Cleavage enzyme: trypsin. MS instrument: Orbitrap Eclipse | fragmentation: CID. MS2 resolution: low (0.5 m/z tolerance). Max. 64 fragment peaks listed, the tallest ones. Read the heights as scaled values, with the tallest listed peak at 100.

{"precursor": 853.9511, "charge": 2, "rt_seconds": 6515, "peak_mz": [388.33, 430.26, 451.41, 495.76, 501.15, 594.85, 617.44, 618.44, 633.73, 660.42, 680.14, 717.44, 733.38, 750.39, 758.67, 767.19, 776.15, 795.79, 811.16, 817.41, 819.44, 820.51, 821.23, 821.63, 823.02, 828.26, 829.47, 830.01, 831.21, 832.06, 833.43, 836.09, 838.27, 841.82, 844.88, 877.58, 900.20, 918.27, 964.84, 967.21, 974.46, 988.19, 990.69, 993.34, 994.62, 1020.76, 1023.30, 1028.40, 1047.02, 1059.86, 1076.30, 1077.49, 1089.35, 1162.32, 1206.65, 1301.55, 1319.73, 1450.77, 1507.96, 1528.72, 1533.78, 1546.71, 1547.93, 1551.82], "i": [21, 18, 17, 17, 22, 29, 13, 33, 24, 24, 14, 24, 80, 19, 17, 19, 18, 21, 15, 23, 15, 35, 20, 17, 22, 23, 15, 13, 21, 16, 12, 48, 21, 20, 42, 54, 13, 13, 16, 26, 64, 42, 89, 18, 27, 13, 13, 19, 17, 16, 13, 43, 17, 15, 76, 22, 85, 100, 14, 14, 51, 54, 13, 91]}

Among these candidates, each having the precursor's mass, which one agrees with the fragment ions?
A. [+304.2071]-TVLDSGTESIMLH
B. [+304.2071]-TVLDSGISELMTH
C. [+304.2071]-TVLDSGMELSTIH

B - [+304.2071]-TVLDSGISELMTH.

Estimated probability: 0.99
Fragment ions: b11 (1450.77) | b12 (1551.82) | b7 (990.69) | b10 (1319.73) | b4 (733.38) | b9 (1206.65) | y9 (974.46) | b6 (877.58) | b12-H2O (1533.78) | b8 (1077.49) | parent-H2O^2+ (844.88) | b5 (820.51) | b3 (618.44) | y6 (717.44) | y4 (501.15) | y12 (1301.55) | y10 (1089.35)